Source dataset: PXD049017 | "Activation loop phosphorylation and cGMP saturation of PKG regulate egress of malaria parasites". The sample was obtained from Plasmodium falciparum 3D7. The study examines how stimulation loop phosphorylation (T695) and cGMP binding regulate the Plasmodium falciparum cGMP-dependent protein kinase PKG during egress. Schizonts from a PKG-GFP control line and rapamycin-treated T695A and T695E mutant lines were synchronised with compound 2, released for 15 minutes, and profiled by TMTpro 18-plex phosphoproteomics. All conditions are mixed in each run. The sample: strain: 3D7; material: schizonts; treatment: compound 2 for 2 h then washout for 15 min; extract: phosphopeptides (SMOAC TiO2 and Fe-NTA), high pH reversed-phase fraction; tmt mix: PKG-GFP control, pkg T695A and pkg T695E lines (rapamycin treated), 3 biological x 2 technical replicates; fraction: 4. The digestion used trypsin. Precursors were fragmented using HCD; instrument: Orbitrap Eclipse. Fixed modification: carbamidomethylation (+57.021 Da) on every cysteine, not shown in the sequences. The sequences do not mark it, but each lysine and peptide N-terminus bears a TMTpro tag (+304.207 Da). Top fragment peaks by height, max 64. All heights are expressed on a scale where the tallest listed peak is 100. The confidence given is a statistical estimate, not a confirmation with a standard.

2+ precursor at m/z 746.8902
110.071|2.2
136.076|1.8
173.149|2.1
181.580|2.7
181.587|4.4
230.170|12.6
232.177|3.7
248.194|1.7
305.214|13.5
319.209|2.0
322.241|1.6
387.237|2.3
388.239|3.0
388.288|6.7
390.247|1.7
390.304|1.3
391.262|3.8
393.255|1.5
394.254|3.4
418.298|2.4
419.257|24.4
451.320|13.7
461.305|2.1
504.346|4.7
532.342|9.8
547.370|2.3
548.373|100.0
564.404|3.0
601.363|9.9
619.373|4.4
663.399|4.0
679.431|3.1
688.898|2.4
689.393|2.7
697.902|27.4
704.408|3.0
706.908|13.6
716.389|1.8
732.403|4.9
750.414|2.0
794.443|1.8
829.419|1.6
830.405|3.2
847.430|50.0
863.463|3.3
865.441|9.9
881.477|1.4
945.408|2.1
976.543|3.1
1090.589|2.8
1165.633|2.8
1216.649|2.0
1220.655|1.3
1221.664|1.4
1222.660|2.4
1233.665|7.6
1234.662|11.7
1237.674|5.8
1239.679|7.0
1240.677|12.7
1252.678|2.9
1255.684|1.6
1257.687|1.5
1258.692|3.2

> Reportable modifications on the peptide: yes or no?
Yes - phosphorylation on S3.

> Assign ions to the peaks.
451.320: y1
548.373: y2
663.399: y3
794.443: y4
419.257: b1
532.342: b2
945.408: b5
863.463: y5-H3PO4
976.543: y6-H3PO4
601.363: b3-H3PO4
732.403: b4-H3PO4
847.430: b5-H3PO4
391.262: a1
504.346: a2
697.902: precursor-H3PO4^2+
305.214: intact tag

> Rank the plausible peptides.
NIS[Phospho]MDPK
Assignment confidence: secure

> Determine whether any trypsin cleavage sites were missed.
The peptide contains none.

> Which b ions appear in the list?
b1, b2 and b5.

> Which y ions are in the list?
y1, y2, y3 and y4.

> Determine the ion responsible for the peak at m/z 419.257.
m/z 419.257 corresponds to b1, i.e. the first residue (N), charge 1+.